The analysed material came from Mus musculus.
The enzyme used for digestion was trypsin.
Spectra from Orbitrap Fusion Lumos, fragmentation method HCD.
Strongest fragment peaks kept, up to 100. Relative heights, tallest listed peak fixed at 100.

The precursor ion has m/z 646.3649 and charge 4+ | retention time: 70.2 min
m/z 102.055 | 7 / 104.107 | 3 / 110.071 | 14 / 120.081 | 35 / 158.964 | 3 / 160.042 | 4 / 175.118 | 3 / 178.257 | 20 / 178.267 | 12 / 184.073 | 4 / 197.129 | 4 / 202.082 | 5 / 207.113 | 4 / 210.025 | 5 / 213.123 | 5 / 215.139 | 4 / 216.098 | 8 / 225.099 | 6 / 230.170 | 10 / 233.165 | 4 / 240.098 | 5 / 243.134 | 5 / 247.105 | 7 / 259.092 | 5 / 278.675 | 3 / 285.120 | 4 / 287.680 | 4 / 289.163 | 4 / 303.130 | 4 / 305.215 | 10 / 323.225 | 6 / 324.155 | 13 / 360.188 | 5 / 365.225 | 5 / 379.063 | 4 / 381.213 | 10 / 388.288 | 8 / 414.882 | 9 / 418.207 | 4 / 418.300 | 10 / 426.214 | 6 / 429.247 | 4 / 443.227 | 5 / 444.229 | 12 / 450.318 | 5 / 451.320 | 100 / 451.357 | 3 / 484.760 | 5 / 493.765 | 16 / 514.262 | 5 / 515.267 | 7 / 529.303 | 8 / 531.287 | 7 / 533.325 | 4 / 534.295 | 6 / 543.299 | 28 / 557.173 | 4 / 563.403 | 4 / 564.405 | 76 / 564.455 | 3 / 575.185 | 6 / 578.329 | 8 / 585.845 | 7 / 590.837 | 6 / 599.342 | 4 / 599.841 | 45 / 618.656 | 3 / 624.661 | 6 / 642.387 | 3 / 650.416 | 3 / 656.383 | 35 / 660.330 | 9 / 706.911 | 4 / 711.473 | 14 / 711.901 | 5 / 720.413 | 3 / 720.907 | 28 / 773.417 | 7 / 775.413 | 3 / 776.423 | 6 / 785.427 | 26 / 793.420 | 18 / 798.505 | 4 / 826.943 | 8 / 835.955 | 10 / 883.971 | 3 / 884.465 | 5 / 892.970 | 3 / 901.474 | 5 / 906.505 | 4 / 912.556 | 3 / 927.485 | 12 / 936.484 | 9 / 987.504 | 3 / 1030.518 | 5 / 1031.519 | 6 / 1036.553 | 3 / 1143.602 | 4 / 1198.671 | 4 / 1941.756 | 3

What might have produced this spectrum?
HSAEK(tmtpro)EVLLEETNSFLK(tmtpro) (confidence 99%)

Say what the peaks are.
m/z 102.055: immonium E
m/z 110.071: immonium H
m/z 120.081: immonium F
m/z 184.073: internal-NS-H2O
m/z 202.082: internal-NS
m/z 215.139: internal-LE-CO
m/z 216.098: internal-TN
m/z 225.099: b2+
m/z 243.134: internal-LE
m/z 259.092: internal-EE
m/z 285.120: internal-TNS-H2O
m/z 303.130: internal-TNS
m/z 305.215: intact tag
m/z 429.247: b5++
m/z 451.320: y1+
m/z 484.760: b6-H2O++
m/z 493.765: b6++
m/z 534.295: b7-H2O++
m/z 543.299: b7++
m/z 564.405: y2+
m/z 590.837: b8-H2O++
m/z 599.841: b8++
m/z 624.661: b14+++
m/z 656.383: b9++
m/z 711.473: y3+
m/z 711.901: b10-H2O++
m/z 720.907: b10++
m/z 776.423: b11-H2O++
m/z 785.427: b11++
m/z 798.505: y4+
m/z 826.943: b12-H2O++
m/z 835.955: b12++
m/z 883.971: b13-H2O++
m/z 884.465: b13-NH3++
m/z 892.970: b13++
m/z 912.556: y5+
m/z 927.485: b14-H2O++
m/z 936.484: b14++
m/z 1198.671: b8+

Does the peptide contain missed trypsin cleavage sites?
Cleavage did not occur after K5; the total is 1.